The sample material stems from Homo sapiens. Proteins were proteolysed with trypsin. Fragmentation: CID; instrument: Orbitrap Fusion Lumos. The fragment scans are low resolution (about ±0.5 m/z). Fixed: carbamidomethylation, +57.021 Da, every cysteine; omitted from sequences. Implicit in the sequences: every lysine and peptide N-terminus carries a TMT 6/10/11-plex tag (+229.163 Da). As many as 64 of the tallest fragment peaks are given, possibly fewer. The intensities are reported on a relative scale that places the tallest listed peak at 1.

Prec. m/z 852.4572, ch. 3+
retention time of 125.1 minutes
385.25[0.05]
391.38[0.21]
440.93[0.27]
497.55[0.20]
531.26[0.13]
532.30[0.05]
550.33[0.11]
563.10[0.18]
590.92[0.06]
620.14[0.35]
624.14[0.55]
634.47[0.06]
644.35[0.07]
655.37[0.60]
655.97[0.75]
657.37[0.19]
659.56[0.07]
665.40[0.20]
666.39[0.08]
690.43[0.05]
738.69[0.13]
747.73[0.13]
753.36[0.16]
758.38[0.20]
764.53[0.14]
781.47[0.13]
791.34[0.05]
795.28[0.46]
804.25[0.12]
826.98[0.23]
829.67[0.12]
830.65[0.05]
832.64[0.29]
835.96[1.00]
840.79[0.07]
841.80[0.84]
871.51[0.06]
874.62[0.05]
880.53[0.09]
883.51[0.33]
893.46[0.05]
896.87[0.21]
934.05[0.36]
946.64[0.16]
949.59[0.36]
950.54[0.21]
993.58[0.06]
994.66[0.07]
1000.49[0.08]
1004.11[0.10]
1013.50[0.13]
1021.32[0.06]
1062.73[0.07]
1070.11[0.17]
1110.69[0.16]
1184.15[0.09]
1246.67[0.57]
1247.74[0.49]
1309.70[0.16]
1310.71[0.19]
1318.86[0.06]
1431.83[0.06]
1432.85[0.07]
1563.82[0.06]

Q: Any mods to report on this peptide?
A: No, none.

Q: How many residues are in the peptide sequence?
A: Its length is 20 residues.

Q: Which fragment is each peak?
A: y3+ +SSK at 550.33, y4+ +D at 665.40, y5+ +V at 764.53, y7+ +GQ at 949.59, y8+ +I at 1062.73, y10+ +PS at 1246.67, y10++ at 624.14, y11++ +A at 659.56, y12+ +N at 1431.83, y17++ at 1013.50, b3+ +DAD at 531.26, b4+ +L at 644.35, b5+ +H at 781.47, b5++ at 391.38, b6+ +V at 880.53, b6++ at 440.93, b7+ +I at 993.58, b7++ at 497.55, b8++ +M at 563.10, b9++ +N at 620.14, b10+ +A at 1309.70, b10++ at 655.37, b12++ +PS at 747.73, b13++ +I at 804.25, b14++ +G at 832.64, b15++ +Q at 896.87, y6-H2O+ at 874.62, y14-H2O++ at 829.67, b12-H2O++ at 738.69, b17-H2O++ at 994.66, a5+ at 753.36, y4+ 13C at 666.39, y7+ 13C at 950.54, y10+ 13C at 1247.74, y12+ 13C at 1432.85

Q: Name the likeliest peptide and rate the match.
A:
1. DADLHVIMNAPSIGQVDSSK: 0.99